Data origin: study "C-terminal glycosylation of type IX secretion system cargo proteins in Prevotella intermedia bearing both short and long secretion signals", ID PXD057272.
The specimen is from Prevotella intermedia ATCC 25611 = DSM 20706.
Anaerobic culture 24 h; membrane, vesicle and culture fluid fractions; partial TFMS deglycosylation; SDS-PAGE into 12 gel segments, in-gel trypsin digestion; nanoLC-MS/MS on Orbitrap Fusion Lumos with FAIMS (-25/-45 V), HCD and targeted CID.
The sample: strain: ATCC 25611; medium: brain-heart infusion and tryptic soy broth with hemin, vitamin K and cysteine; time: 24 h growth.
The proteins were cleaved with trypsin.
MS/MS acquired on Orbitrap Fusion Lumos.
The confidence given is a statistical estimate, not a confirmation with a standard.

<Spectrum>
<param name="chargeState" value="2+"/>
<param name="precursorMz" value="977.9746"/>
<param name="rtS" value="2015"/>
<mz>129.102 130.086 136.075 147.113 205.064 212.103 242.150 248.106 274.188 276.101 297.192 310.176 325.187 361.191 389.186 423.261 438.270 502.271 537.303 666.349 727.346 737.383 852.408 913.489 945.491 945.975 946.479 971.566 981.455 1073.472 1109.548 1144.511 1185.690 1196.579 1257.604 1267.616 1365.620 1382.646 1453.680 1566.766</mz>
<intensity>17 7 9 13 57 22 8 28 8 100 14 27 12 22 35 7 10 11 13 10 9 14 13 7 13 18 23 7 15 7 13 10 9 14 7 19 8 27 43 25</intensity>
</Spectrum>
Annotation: 147.113 y1, 310.176 y2, 423.261 y3, 537.303 y4, 666.349 y5, 737.383 y6, 852.408 y7, 981.455 y8, 1109.548 y9, 1196.579 y10, 1267.616 y11, 1382.646 y12, 1453.680 y13, 727.346 y13^2, 1566.766 y14, 205.064 b2, 276.101 b3, 389.186 b4, 502.271 b5, 129.102 y1-18, 130.086 y1-17, 1365.620 y12-17, 212.103 b3-64, 325.187 b4-64, 438.270 b5-64, 248.106 a3, 361.191 a4, 945.975 p-64^2, 242.150 GAI internal, 136.075 imm(Y), 946.479 p-64^2 isotope
Best hit: M[+15.9949]GAILADASKEDAENLYK
How sure: 0.99
Other candidates: none
Formula: C83H135N21O31S
Calculated monoisotopic mass: 1953.9354 Da
Precursor neutral mass: 1953.935 Da